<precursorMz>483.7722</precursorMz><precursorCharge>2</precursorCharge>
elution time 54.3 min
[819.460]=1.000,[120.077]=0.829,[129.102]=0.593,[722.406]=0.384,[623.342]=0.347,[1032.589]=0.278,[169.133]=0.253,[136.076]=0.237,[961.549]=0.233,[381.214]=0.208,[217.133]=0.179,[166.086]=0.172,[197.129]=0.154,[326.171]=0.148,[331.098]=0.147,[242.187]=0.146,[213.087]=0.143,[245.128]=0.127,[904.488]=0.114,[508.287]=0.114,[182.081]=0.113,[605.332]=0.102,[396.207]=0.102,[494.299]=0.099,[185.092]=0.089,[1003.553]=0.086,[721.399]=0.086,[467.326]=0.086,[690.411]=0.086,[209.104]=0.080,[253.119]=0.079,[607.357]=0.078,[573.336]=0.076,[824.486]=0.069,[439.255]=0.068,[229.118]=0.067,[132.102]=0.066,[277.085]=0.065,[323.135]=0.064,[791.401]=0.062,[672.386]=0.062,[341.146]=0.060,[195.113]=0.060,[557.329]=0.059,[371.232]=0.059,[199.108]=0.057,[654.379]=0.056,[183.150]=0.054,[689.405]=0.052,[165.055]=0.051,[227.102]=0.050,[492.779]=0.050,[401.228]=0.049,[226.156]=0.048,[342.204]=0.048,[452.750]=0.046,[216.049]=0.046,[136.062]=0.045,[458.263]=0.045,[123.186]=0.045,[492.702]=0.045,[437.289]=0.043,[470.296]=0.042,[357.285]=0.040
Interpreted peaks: 166.09 -> y1; 253.12 -> y2; 381.21 -> y3; 494.30 -> y4; 623.34 -> y5; 722.41 -> y6; 819.46 -> y7; 245.13 -> b2; 401.23 -> b7^2; 605.33 -> y5-18; 217.13 -> a2; 326.17 -> internal PVE; 342.20 -> internal VEI; 439.26 -> internal PVEI; 458.26 -> internal EIKS; 470.30 -> internal VEIK; 654.38 -> internal PVEIKS
Best candidate: FPVEIKSF - very high, 99%
Modified residues: none | Formula: C48H71N9O12 | Calculated monoisotopic mass: 965.5222 Da | Backbone bonds with an ion: 7 of 7 | Measured neutral mass: 965.530 Da | Order not shown by the fragments: none

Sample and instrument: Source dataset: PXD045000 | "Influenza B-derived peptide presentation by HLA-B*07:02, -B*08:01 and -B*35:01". The origin of the sample is Homo sapiens. Experimental condition: strain: C1R.B*35:01; material: B-lymphoblastoid cells; genotype: transfected with HLA-B*35:01; treatment: uninfected; extract: HLA class I peptides immunopurified with W6/32 antibody; fraction: pool 5. Measurement was carried out with no protease digestion. Instrument = Q Exactive.